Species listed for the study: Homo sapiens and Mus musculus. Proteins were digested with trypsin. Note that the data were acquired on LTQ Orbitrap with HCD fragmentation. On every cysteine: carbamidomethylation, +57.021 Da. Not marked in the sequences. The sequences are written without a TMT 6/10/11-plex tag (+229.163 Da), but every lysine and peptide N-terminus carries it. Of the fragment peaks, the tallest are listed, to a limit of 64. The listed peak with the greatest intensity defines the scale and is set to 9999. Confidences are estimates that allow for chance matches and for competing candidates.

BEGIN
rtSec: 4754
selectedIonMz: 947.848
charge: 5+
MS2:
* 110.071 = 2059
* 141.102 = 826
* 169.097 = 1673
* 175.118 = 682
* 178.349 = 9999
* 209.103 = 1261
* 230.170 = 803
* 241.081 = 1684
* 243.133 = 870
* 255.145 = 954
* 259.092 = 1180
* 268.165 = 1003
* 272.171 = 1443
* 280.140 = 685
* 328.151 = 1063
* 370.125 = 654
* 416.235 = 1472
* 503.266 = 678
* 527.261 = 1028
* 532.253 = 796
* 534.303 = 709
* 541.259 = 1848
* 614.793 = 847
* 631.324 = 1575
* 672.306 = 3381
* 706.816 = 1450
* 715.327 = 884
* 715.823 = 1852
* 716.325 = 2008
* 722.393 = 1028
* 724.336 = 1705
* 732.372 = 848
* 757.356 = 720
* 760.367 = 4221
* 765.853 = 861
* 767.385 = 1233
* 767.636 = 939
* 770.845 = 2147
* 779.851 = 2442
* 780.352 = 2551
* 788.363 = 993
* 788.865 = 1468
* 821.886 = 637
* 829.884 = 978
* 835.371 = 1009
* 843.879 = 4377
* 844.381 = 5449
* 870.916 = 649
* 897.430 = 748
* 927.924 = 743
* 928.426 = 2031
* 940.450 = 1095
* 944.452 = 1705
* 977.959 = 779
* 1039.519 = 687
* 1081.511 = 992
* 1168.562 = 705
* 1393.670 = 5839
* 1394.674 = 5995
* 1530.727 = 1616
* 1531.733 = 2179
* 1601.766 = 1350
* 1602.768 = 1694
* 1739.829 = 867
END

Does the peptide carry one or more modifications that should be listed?
No, none.

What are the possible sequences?
ADSQEPSHFDSQQPAVLEEEEVMIAHAHPQEVYNEYVPR
Match confidence: 99%
Alternative assignments: n/a

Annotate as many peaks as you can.
immonium H = 110.071, int(PA-CO) = 141.102, int(PA) = 169.097, y_1 = 175.118, int(AH) = 209.103, intact tag = 230.170, int(EE-H2O) = 241.081, int(LE) = 243.133, y_2-NH3 = 255.145, int(EE) = 259.092, int(PAV) = 268.165, y_2 = 272.171, int(AHA) = 280.140, b_2 = 416.235, b_3 = 503.266, b_8-H2O^2 = 532.253, y_4 = 534.303, b_8^2 = 541.259, b_9^2 = 614.793, b_4 = 631.324, b_10^2 = 672.306, b_11-H2O^2 = 706.816, b_11^2 = 715.823, b_11^2 M+1 = 716.325, a_5 = 732.372, y_12-NH3^2 = 757.356, b_5 = 760.367, b_12-H2O^2 = 770.845, b_12^2 = 779.851, b_12^2 M+1 = 780.352, b_13-NH3^2 = 835.371, b_13^2 = 843.879, b_13^2 M+1 = 844.381, b_15^2 = 927.924, y_7 = 940.450, b_7 = 944.452, y_8 = 1039.519, b_8 = 1081.511, y_9 = 1168.562, y_11 = 1393.670, y_11 M+1 = 1394.674, y_12 = 1530.727, y_12 M+1 = 1531.733, y_13 = 1601.766, y_13 M+1 = 1602.768

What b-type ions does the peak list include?
b2, b3, b4, b5, b7, b8, b9, b10, b11, b12, b13 and b15.